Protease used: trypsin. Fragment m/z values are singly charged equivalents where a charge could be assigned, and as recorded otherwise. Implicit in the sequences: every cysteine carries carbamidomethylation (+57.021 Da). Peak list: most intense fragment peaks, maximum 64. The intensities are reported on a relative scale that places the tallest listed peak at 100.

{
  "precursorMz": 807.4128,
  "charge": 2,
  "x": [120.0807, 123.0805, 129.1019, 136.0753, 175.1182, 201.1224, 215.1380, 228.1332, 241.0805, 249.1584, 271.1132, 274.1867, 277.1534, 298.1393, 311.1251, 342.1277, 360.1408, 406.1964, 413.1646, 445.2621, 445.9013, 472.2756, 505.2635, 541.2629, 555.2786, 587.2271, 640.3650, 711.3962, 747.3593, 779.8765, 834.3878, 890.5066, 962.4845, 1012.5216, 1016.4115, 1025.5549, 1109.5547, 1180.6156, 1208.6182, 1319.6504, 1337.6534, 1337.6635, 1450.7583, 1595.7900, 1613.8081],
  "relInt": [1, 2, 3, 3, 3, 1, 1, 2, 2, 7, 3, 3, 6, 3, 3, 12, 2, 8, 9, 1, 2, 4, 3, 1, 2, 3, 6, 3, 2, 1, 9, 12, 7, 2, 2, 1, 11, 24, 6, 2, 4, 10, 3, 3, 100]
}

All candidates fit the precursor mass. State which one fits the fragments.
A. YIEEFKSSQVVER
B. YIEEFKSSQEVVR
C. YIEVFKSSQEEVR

Option C. The b and y ion matches total 6 for A, 7 for B and 13 for C.

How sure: 0.99
Fragment assignments: {"prec": 1613.81, "y9": 1109.55, "y11": 1337.66, "y7": 834.39, "b3": 406.20, "a2": 249.16, "y8": 962.48, "b2": 277.15, "y10": 1208.62, "imm Y": 136.08, "b4": 505.26, "y2": 274.19, "y12": 1450.76, "y1": 175.12, "y11-H2O": 1319.65, "y6": 747.36, "y9++": 555.28, "imm F": 120.08}